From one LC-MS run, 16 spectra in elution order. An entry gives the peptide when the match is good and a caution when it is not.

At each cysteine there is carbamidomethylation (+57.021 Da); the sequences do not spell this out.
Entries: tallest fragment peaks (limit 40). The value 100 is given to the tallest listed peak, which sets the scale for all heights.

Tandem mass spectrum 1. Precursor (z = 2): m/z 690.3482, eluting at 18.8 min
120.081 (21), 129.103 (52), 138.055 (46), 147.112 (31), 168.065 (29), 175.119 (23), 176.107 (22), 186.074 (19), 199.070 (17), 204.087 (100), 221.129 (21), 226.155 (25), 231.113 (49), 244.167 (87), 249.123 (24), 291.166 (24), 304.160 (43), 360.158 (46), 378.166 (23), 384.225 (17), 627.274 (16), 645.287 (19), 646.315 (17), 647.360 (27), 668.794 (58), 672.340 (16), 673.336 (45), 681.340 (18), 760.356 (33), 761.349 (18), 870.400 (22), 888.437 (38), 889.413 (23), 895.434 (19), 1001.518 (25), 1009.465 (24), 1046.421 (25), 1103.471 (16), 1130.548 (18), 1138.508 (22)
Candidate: FTELKNEDGTPK isolated at M+1 (high, 99%)
Elemental formula: C60H95N15O22
Marked peaks: F immonium (120.081); y1-H2O (129.103); y1 (147.112); a2 (221.129); y2-H2O (226.155); b2-H2O (231.113); y2 (244.167); b2 (249.123); b3-H2O (360.158); b3 (378.166); y4-H2O (384.225); y6 (646.315); precursor-NH3 2+ (681.340); y7 (760.356); y8 (888.437); y9 (1001.518); y10 (1130.548)

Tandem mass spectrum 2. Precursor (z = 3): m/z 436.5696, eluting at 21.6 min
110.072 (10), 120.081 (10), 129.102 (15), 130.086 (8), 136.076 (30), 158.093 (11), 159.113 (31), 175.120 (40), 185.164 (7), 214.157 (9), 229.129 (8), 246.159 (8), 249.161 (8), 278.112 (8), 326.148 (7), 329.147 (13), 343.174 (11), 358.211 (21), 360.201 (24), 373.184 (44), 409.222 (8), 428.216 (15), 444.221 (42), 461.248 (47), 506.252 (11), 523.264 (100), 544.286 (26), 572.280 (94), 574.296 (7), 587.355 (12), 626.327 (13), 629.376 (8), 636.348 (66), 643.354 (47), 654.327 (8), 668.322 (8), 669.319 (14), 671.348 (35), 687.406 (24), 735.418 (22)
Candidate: RTDAQVLYNAR isolated at M+1 (high, 99%)
Elemental formula: C55H91N19O18
Marked peaks: Y immonium (136.076); y1-NH3 (158.093); y1 (175.120); y2-NH3 (229.129); y2 (246.159); int(YN) (278.112); y3-NH3 (343.174); y3 (360.201); b3 (373.184); b4 (444.221); y4 (523.264); a5 (544.286); b5 (572.280); y5 (636.348); a6 (643.354); b6-NH3 (654.327); b6 (671.348); y6 (735.418)

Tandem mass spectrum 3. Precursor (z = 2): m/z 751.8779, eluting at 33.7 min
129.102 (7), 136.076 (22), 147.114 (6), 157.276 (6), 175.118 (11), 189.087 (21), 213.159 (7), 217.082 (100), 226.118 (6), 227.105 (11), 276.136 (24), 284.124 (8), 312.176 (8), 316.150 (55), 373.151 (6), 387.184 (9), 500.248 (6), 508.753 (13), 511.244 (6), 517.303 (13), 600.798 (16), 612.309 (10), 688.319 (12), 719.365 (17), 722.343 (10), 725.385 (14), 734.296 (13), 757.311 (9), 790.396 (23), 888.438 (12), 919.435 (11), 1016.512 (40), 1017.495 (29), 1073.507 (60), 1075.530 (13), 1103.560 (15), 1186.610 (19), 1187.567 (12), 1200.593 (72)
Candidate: SEVLGPEASDQEIK isolated at M+1 (high, 99%)
Elemental formula: C63H104N16O26
Marked peaks: y1-H2O (129.102); y1 (147.114); a2 (189.087); int(VL) (213.159); b2 (217.082); int(PE) (227.105); int(GPE) (284.124); b3 (316.150); y7-NH3 2+ (387.184); y9 2+ (508.753); y4 (517.303); y6 (719.365); y7 (790.396); y8 (919.435); y10 (1073.507); y11 (1186.610)

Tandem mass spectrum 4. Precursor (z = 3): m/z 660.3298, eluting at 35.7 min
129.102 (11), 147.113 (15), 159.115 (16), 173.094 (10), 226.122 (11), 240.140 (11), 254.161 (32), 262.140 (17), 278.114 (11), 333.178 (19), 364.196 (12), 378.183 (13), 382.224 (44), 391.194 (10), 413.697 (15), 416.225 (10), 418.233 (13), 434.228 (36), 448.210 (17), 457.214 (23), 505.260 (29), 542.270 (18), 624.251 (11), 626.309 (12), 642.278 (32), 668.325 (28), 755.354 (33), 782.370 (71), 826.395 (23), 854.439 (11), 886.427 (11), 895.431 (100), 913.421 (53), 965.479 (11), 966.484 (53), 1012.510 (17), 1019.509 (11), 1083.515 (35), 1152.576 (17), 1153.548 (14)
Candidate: RPQPM(ox)EATVAVNYATADK isolated at M+1 (high, 99%)
Elemental formula: C84H136N24O29S
Marked peaks: y1-H2O (129.102); y1 (147.113); int(AT) (173.094); b4 2+ (240.140); b2 (254.161); y2 (262.140); int(NY) (278.114); y3 (333.178); b6 2+ (378.183); b3 (382.224); b7 2+ (413.697); y4 (434.228); y5 (505.260); b5 (626.309); y6 (668.325); b6 (755.354); y7 (782.370); b7 (826.395); y11 (1152.576)

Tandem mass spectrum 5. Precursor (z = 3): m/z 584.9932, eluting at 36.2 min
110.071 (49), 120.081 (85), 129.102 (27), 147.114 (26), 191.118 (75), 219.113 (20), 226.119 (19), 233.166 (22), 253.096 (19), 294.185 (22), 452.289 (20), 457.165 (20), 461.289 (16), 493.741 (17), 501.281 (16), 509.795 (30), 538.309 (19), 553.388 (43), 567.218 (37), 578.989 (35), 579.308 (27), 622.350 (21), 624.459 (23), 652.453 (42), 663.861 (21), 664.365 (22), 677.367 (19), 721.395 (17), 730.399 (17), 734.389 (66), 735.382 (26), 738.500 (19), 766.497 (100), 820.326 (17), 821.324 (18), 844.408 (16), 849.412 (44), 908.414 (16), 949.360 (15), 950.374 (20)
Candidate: RLVLAVNHN(deam)GPATNFK isolated at M+1 (fairly high, 85%)
Elemental formula: C78H126N24O22
Marked peaks: H immonium (110.071); F immonium (120.081); y1-H2O (129.102); y1 (147.114); int(GPA) (226.119); b4-NH3 2+ (233.166); int(HN(deam)) (253.096); y2 (294.185); b8 2+ (452.289); y9 2+ (493.741); b9-NH3 2+ (501.281); b9 2+ (509.795); b10 2+ (538.309); b5 (553.388); precursor-NH3 3+ (578.989); b12 2+ (622.350); a6 (624.459); b6 (652.453); b13-H2O 2+ (663.861); b13-NH3 2+ (664.365); y6 (677.367); b14-NH3 2+ (721.395); y7 (734.389); a7 (738.500); b7 (766.497); y8 (849.412)

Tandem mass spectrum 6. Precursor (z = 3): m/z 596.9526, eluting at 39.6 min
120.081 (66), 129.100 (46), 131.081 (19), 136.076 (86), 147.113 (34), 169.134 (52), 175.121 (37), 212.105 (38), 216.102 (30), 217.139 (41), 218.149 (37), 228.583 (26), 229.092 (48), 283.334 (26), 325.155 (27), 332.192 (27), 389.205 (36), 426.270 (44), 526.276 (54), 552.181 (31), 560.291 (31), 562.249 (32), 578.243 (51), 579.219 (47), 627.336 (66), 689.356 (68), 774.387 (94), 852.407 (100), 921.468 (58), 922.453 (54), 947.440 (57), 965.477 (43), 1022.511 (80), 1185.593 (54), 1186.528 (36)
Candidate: ASNTGTAYTFFTHGNAK isolated at M+1 (fairly high, 90%)
Elemental formula: C79H114N22O26
Marked peaks: F immonium (120.081); y1-H2O (129.100); a2 (131.081); Y immonium (136.076); y1 (147.113); y2 (218.149); y3 (332.192); y5 (526.276); y7 (774.387); y8 (921.468); y9 (1022.511)

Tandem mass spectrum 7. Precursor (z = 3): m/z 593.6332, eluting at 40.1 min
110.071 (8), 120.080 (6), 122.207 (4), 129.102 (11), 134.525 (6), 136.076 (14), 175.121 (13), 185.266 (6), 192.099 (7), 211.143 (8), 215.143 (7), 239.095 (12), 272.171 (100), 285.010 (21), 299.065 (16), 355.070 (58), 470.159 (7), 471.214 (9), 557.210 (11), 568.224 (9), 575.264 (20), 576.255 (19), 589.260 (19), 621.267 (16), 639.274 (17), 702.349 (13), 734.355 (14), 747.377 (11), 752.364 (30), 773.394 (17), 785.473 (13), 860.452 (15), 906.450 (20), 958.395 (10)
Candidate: EETAHALPGVALDSDPR isolated at M+1 (high, 99%)
Elemental formula: C75H120N22O28
Marked peaks: H immonium (110.071); y1 (175.121); y2 (272.171); y5 (589.260); b6-H2O (621.267); b6 (639.274); y6 (702.349); b7-H2O (734.355); b7 (752.364); y7 (773.394); b9 (906.450)

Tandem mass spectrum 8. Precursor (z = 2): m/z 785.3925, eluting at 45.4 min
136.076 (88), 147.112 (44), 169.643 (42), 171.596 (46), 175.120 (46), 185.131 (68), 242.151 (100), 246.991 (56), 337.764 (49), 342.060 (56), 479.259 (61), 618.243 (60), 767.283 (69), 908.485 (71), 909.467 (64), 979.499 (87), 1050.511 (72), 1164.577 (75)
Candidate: IAGYNAANDTVQGFK isolated at M+1 (high, 99%)
Elemental formula: C69H105N19O23
Marked peaks: Y immonium (136.076); y1 (147.112); b2 (185.131); b3 (242.151); y4 (479.259); y9 (979.499); y10 (1050.511); y11 (1164.577)

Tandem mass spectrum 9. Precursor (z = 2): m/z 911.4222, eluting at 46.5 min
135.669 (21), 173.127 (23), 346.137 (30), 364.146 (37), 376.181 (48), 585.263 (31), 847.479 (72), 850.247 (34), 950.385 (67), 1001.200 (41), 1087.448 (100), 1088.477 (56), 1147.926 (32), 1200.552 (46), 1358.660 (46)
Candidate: DFTVSAIHGDMEQSQR isolated at M+1 (fairly high, 90%)
Elemental formula: C75H117N23O28S
Marked peaks: b3-H2O (346.137); b3 (364.146); y8 (950.385); y9 (1087.448); y10 (1200.552)

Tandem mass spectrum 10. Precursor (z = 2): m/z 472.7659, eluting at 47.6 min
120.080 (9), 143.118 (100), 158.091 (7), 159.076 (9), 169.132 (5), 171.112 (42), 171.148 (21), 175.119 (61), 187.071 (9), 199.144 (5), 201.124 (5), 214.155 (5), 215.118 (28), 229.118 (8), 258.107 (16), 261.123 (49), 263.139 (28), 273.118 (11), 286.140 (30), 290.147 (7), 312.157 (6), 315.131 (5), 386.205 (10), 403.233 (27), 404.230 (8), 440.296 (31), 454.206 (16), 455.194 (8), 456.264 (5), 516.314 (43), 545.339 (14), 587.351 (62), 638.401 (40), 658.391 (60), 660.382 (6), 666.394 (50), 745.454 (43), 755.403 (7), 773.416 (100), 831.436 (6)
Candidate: GLDAALLDR isolated at M+1 (high, 99%)
Elemental formula: C40H70N12O14
Marked peaks: a2 (143.118); y1-NH3 (158.091); int(DA-CO) (159.076); b2 (171.112); y1 (175.119); int(DA) (187.071); int(LD-CO) (201.124); int(LD) (229.118); int(DAA) (258.107); y2-NH3 (273.118); b3 (286.140); y2 (290.147); y3-NH3 (386.205); y3 (403.233); y4 (516.314); y5 (587.351); y6 (658.391); y7-H2O (755.403); y7 (773.416)

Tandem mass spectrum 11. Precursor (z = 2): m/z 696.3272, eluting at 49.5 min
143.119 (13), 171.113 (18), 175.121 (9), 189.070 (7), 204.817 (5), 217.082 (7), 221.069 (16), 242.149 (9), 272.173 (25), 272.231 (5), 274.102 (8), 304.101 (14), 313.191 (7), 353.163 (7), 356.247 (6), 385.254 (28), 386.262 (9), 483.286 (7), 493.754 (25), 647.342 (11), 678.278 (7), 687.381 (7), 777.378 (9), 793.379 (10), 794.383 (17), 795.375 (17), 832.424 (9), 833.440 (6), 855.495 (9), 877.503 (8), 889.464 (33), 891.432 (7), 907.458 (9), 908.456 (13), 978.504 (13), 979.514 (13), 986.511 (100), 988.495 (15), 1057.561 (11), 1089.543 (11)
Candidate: MGDTPGGQFDIPR isolated at M+1 (high, 99%)
Elemental formula: C59H91N17O20S
Marked peaks: y1 (175.121); b2 (189.070); int(DT) (217.082); y2 (272.173); int(GDT) (274.102); b3 (304.101); y3 (385.254); y9 2+ (493.754); y5 (647.342); y7 (832.424); y8 (889.464); y9 (986.511)

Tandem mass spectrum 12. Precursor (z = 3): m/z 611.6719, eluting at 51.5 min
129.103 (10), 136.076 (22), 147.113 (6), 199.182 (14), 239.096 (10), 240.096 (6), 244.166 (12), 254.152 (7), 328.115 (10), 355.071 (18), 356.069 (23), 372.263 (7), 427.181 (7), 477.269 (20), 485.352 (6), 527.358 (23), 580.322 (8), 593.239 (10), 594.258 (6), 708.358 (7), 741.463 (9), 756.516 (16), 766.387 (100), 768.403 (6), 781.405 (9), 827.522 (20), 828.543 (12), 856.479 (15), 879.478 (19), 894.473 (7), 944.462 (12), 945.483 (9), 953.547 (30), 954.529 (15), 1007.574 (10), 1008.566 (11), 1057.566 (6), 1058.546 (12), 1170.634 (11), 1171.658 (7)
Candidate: RPGTPAADLPDDVPLAVK isolated at M+1 (fairly high, 90%)
Elemental formula: C81H134N22O26
Marked peaks: y1-H2O (129.103); y1 (147.113); int(PDD) (328.115); int(PDDV) (427.181); y9 2+ (477.269); y5 (527.358); b6 (580.322); y7 (741.463); b8 (766.387); y16-NH3 2+ (781.405); y8 (856.479); b9 (879.478); y9 (953.547)

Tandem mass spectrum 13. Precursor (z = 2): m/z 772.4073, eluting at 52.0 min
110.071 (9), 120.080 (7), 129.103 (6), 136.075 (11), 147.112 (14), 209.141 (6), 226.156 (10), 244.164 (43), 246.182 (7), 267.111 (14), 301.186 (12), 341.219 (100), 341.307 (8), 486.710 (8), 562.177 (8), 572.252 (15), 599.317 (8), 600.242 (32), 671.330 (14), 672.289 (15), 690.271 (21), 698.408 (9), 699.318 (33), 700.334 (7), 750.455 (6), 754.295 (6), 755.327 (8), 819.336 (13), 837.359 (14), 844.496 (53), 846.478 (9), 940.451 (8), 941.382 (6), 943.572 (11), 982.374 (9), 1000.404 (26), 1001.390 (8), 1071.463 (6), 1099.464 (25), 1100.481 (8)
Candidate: FADEHVPGSPFLVK isolated at M+1 (medium, 70%)
Marked peaks: H immonium (110.071); F immonium (120.080); y1-H2O (129.103); y1 (147.112); y2 (246.182); a5 (572.252); int(PGSPFL) (599.317); b5 (600.242); b6 (699.318); y8 (844.496); y9 (943.572)

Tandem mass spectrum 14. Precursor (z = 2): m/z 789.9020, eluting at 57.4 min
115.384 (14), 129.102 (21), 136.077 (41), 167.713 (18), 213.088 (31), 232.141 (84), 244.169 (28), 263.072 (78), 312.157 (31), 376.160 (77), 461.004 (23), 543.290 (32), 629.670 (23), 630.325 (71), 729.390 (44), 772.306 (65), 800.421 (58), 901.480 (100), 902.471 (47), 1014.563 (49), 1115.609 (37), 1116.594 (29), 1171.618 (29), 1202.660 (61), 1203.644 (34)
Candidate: M(ox)DLSTLTAVSPVDGR isolated at M+1 (high, 99%)
Elemental formula: C65H112N18O25S
Marked peaks: y2 (232.141); b2 (263.072); b3-CH4SO (312.157); b3 (376.160); y5 (543.290); y6 (630.325); y7 (729.390); y8 (800.421); y9 (901.480); y10 (1014.563); y11 (1115.609); y12 (1202.660)

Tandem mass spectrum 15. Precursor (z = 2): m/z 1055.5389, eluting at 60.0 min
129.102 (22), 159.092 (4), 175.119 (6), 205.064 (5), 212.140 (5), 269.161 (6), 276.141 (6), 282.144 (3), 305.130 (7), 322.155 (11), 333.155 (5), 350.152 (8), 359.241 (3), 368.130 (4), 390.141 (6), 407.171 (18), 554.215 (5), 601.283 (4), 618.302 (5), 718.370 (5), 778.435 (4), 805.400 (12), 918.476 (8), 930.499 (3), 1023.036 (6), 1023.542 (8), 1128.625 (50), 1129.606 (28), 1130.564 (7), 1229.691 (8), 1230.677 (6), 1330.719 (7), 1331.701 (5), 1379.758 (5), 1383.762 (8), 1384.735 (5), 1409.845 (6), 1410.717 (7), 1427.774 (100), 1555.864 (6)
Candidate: WYGM(ox)KPTTPIISGGMNALR isolated at M+1 (high, 99%)
Elemental formula: C94H149N25O26S2
Marked peaks: W immonium (159.092); y1 (175.119); int(GM(ox)) (205.064); int(M(ox)K) (276.141); a2 (322.155); b2 (350.152); y3 (359.241); int(YGM(ox)) (368.130); b3 (407.171); b4 (554.215); b5-CH4SO (618.302); y7 (718.370); y15 2+ (778.435); y8 (805.400); y9 (918.476); precursor-CH4SO 2+ (1023.036); precursor-CH4SO 2+ 13C (1023.542); y11 (1128.625); y13 (1330.719); b13-CH4SO (1384.735); y14 (1427.774); y15 (1555.864)

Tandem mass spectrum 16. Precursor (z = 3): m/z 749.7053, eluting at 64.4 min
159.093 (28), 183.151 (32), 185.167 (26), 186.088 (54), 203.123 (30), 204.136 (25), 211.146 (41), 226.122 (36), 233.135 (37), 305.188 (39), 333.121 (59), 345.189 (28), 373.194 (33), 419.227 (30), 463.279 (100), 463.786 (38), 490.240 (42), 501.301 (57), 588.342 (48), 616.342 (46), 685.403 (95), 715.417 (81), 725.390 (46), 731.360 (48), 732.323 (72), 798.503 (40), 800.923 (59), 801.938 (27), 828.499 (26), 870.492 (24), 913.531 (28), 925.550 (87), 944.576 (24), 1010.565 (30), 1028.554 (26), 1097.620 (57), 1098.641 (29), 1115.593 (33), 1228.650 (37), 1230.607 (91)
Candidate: GQM(ox)IAEPGAFMSTALHSPVTGK isolated at M+1 (fairly high, 90%)
Elemental formula: C97H156N26O31S2
Marked peaks: b2 (186.088); y2 (204.136); y3 (305.188); b3 (333.121); y5 (501.301); y6 (588.342); y7 (725.390); y16 2+ (800.923); y10 (1010.565); y11 (1097.620); y12 (1228.650)

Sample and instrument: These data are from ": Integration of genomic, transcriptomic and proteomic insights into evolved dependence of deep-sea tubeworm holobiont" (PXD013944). Conditions of this sample: organism: Paraescarpia echinospica with endosymbiont; material: trophosome; setting: deep-sea cold seep. The digestion used trypsin. MS/MS acquired on LTQ Orbitrap.